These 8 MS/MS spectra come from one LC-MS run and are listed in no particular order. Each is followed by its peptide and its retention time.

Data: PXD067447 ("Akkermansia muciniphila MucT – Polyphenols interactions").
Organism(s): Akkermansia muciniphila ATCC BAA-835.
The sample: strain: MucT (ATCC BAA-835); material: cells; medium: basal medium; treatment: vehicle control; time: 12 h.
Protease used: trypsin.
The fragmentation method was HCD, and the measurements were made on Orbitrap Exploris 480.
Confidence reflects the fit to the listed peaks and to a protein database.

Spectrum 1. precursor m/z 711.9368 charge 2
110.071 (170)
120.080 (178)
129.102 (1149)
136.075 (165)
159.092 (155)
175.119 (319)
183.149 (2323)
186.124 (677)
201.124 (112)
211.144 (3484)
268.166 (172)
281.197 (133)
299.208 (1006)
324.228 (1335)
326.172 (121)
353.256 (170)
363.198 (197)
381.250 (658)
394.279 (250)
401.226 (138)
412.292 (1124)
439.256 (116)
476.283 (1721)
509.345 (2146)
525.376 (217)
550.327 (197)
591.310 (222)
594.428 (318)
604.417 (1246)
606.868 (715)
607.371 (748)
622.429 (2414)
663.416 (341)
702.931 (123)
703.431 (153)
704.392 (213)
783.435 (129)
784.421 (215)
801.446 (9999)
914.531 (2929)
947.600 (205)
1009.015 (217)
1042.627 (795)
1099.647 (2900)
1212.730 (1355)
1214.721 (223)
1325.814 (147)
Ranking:
1) PLLGKIPLDISTR | 0.99
Fragment annotation: y1 (175.12) | a2 (183.15) | GK internal (186.12) | IS internal (201.12) | b2 (211.14) | LGK internal (299.21) | b3 (324.23) | PLD internal (326.17) | a4 (353.26) | y3 (363.20) | b4 (381.25) | y7^2+ (401.23) | LLGK internal (412.29) | IPLD internal (439.26) | y4 (476.28) | b5 (509.35) | y10^2+ (550.33) | y5 (591.31) | b6-H2O (604.42) | y11^2+ (606.87) | y11^2+ M+1 (607.37) | b6 (622.43) | y12^2+ (663.42) | parent-H2O^2+ (702.93) | parent-NH3^2+ (703.43) | y6 (704.39) | y7-H2O (783.44) | y7-NH3 (784.42) | y7 (801.45) | y8 (914.53) | b9 (947.60) | y9 (1042.63) | y10 (1099.65) | y11 (1212.73) | y12 (1325.81)
Retention time: 40.7 min

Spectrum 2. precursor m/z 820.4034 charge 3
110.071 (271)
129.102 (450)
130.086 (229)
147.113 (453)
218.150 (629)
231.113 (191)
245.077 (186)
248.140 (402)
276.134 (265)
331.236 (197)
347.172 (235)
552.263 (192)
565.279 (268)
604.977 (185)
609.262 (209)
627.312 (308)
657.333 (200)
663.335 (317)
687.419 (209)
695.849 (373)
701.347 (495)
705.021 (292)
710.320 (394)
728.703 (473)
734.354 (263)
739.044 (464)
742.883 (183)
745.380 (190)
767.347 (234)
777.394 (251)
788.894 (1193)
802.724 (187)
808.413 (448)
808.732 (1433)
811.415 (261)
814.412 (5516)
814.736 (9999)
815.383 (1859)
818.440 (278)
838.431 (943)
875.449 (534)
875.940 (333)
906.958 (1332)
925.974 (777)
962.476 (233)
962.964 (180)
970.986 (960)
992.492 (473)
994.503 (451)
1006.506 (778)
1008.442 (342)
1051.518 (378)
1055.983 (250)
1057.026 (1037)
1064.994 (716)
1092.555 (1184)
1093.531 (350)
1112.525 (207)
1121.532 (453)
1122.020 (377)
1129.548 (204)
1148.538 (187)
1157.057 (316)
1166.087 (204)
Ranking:
1) EDLNHTGAHKLNHC(pam)MGEGLLAK | 0.90
Fragment annotation: imm H (110.07) | y1-H2O (129.10) | y1-NH3 (130.09) | y1 (147.11) | y2 (218.15) | b2 (245.08) | y3 (331.24) | b10^2+ (552.26) | y10^2+ (565.28) | b5 (609.26) | y19^3+ (701.35) | b6 (710.32) | b13^2+ (734.35) | y20^3+ (739.04) | y13^2+ (742.88) | b7 (767.35) | y21^3+ (777.39) | y14^2+ (811.42) | parent-H2O^3+ (814.41) | parent-NH3^3+ (814.74) | y8 (818.44) | y15-NH3^2+ (838.43) | y16^2+ (875.45) | y17^2+ (925.97) | y9 (992.49) | y18^2+ (994.50) | b18^2+ (1008.44) | y19^2+ (1051.52) | b19-H2O^2+ (1055.98) | b19^2+ (1064.99) | y10-NH3 (1112.53) | b20^2+ (1121.53) | y10 (1129.55) | b21-NH3^2+ (1148.54) | b21^2+ (1157.06)
Retention time: 16.7 min

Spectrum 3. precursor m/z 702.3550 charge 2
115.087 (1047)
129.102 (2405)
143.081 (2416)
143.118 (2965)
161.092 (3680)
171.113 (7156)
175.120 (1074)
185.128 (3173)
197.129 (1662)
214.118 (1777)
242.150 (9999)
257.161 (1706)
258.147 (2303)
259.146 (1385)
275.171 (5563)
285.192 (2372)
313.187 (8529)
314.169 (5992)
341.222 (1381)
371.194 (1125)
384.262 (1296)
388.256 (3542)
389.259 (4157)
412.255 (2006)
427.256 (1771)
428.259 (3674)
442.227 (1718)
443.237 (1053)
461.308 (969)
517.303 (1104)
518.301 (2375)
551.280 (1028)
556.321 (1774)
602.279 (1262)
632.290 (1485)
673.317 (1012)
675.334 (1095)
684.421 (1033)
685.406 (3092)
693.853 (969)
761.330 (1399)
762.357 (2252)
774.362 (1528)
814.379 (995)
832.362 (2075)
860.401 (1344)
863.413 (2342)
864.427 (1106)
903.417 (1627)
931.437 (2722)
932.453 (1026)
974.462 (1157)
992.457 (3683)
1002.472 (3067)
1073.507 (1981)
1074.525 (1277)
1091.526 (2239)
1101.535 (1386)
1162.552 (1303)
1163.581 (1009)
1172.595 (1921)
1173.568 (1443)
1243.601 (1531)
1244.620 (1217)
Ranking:
1) VAAAVETSDKEAAAA | 0.99
Fragment annotation: y2-H2O (143.08) | a2 (143.12) | y2 (161.09) | b2 (171.11) | y3-H2O (214.12) | b3 (242.15) | a4 (285.19) | b4 (313.19) | AAVE internal (371.19) | a5 (384.26) | b5 (412.26) | b11^2+ (551.28) | y7 (675.33) | parent-NH3^2+ (693.85) | y8 (762.36) | y9 (863.41) | y10-H2O (974.46) | y10 (992.46) | y11-H2O (1073.51) | y11 (1091.53) | b11 (1101.54) | y12 (1162.55) | b12 (1172.60) | b13 (1243.60)
Retention time: 11.8 min

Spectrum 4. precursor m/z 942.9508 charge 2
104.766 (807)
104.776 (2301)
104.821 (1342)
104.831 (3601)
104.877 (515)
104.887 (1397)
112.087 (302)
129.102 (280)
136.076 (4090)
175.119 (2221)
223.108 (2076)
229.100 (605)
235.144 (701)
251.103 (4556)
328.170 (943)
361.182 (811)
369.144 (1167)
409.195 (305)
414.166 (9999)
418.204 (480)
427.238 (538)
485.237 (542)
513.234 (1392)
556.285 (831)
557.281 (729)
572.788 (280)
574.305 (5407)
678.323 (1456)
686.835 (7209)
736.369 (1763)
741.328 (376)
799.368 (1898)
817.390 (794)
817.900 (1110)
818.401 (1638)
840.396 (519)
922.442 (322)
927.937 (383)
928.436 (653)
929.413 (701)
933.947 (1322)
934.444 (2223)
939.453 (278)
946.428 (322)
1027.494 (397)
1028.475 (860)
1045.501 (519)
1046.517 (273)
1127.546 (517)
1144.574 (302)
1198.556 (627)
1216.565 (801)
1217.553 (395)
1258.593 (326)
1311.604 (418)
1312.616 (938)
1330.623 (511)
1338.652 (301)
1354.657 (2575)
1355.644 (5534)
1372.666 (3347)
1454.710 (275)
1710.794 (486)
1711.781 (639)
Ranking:
1) SYYVPMVVEQDGRGER | 0.99
Fragment annotation: imm R-NH3 (112.09) | imm Y (136.08) | y1 (175.12) | a2 (223.11) | PM internal (229.10) | b2 (251.10) | VPM internal (328.17) | y3 (361.18) | b3 (414.17) | VPMV internal (427.24) | a4 (485.24) | b4 (513.23) | y5-NH3 (557.28) | y10^2+ (572.79) | y5 (574.31) | y12-NH3^2+ (678.32) | y12^2+ (686.84) | y13^2+ (736.37) | b6 (741.33) | y7 (817.39) | y14^2+ (817.90) | y14^2+ M+1 (818.40) | b7 (840.40) | y8-NH3 (929.41) | parent-H2O^2+ (933.95) | parent-NH3^2+ (934.44) | y8 (946.43) | y9-H2O (1027.49) | y9-NH3 (1028.48) | y9 (1045.50) | y10-NH3 (1127.55) | y10 (1144.57) | y11-NH3 (1258.59) | y12-H2O (1354.66) | y12-NH3 (1355.64) | y12 (1372.67) | y13-NH3 (1454.71)
Retention time: 26.4 min

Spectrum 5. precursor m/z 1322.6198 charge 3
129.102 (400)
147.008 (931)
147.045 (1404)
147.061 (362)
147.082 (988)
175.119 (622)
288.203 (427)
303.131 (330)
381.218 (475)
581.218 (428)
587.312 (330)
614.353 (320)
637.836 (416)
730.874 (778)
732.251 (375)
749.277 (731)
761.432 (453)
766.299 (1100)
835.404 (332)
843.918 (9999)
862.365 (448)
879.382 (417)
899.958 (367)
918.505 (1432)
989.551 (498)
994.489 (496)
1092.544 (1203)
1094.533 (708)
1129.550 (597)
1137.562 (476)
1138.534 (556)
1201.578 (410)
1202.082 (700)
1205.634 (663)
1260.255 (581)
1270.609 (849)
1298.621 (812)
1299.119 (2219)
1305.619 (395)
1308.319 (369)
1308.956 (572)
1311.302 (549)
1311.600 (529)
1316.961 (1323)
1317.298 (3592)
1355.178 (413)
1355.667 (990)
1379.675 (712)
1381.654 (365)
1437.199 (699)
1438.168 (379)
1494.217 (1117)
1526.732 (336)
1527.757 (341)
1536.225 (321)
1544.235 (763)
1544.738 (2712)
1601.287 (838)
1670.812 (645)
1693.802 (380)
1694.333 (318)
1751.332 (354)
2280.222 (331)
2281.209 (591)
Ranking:
1) TSNYDNAITNYLGHQSAESTKGSFC(pam)ICAPLYQELR | 0.90
Fragment annotation: y1 (175.12) | y2 (288.20) | b3 (303.13) | b5 (581.22) | b7-NH3 (749.28) | b7 (766.30) | b8-NH3 (862.37) | b8 (879.38) | y15^2+ (899.96) | y7 (918.51) | y8 (989.55) | y9 (1092.54) | y20^2+ (1137.56) | y21^2+ (1201.58) | y21^2+ M+1 (1202.08) | y10 (1205.63) | y23^2+ (1298.62) | y23^2+ M+1 (1299.12) | parent-NH3^3+ (1316.96) | parent-NH3^3+ M+1 (1317.30) | y24^2+ (1355.18) | y11 (1379.68) | y12 (1526.73) | y27^2+ (1544.24) | y27^2+ M+1 (1544.74) | y14 (1670.81)
Retention time: 41.2 min

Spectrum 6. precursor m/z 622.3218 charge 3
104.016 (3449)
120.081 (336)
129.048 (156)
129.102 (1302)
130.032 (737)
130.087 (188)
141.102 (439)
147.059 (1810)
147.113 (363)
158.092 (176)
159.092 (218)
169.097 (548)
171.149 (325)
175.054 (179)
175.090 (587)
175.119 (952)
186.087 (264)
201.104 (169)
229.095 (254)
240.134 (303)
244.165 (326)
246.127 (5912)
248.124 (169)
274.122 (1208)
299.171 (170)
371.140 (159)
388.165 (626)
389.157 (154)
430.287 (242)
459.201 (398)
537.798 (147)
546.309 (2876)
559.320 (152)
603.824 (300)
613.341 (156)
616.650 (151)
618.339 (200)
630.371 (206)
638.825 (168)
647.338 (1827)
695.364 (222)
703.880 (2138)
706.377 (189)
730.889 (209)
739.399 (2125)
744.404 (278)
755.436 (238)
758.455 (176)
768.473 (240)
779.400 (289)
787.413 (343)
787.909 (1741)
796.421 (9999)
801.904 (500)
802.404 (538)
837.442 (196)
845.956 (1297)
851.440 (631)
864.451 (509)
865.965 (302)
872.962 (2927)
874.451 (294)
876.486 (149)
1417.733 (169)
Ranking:
1) C(pam)VNALSDWFKAEVRR | 0.90
Fragment annotation: imm F (120.08) | a1 (147.06) | y1-NH3 (158.09) | imm W (159.09) | y1 (175.12) | NA internal (186.09) | a2 (246.13) | b2 (274.12) | NAL internal (299.17) | b3-NH3 (371.14) | b3 (388.17) | y3 (430.29) | b4 (459.20) | y8-NH3^2+ (537.80) | y8^2+ (546.31) | y9^2+ (603.82) | y5-NH3 (613.34) | parent-NH3^3+ (616.65) | y5 (630.37) | y10-NH3^2+ (638.83) | y10^2+ (647.34) | y11-NH3^2+ (695.36) | y11^2+ (703.88) | y12-NH3^2+ (730.89) | y12^2+ (739.40) | y13-H2O^2+ (787.41) | y13-NH3^2+ (787.91) | y13^2+ (796.42) | y14-NH3^2+ (837.44) | y14^2+ (845.96)
Retention time: 33.7 min

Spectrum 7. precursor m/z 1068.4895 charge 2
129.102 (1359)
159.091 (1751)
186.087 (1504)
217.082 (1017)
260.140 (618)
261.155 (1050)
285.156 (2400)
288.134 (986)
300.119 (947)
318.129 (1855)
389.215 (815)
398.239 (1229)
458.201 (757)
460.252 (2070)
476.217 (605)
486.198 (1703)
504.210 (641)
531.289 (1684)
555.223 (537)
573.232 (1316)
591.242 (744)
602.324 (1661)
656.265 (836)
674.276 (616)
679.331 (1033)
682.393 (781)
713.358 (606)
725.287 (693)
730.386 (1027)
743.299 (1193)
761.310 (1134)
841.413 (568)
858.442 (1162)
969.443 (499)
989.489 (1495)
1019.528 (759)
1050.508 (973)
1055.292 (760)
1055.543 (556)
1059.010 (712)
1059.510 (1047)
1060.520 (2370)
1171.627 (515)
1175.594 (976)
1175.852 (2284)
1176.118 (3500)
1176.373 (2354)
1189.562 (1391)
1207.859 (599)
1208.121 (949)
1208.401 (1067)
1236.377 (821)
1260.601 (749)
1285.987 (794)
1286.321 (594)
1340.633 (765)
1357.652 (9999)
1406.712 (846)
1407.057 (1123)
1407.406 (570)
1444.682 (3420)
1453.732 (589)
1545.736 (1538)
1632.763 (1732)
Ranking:
1) SETWSTSPAEAMQQAAAQNK | 0.99
Fragment annotation: y1-H2O (129.10) | imm W (159.09) | b2 (217.08) | TW-CO internal (260.14) | y2 (261.16) | TW internal (288.13) | b3-H2O (300.12) | b3 (318.13) | y3 (389.22) | y4 (460.25) | a4 (476.22) | b4-H2O (486.20) | b4 (504.21) | y5 (531.29) | b5-H2O (573.23) | b5 (591.24) | y6 (602.32) | b6-H2O (674.28) | y13^2+ (679.33) | y7-NH3 (713.36) | y7 (730.39) | b7-H2O (761.31) | y8-NH3 (841.41) | y8 (858.44) | y9 (989.49) | y10 (1060.52) | y11 (1189.56) | y12 (1260.60) | y13-NH3 (1340.63) | y13 (1357.65) | y14 (1444.68) | y15 (1545.74) | y16 (1632.76)
Retention time: 29.1 min

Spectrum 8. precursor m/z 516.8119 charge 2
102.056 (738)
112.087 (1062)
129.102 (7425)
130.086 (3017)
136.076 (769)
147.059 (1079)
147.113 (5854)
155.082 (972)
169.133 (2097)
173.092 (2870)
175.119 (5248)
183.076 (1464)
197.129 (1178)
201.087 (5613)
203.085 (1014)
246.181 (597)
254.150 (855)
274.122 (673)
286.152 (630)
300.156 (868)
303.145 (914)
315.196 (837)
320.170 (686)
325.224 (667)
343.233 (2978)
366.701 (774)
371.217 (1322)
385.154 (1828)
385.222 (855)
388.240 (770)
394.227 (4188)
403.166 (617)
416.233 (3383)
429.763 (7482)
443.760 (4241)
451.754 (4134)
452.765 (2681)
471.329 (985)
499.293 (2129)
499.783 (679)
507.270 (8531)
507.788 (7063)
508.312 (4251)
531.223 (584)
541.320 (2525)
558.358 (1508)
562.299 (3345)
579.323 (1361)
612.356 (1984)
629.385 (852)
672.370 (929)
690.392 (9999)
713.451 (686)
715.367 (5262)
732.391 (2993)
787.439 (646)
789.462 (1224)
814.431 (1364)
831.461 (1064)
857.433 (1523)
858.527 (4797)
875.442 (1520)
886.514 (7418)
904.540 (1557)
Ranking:
1) YRLEKPVK | 0.98
Fragment annotation: imm E (102.06) | imm R-NH3 (112.09) | y1-H2O (129.10) | y1-NH3 (130.09) | imm Y (136.08) | y1 (147.11) | y2 (246.18) | b2-NH3 (303.15) | b2 (320.17) | y3-H2O (325.22) | y3 (343.23) | b6-H2O^2+ (385.22) | b6^2+ (394.23) | b7^2+ (443.76) | y4 (471.33) | b4 (562.30) | b5 (690.39) | y6 (713.45) | b6 (787.44) | b7 (886.51)
Retention time: 11.3 min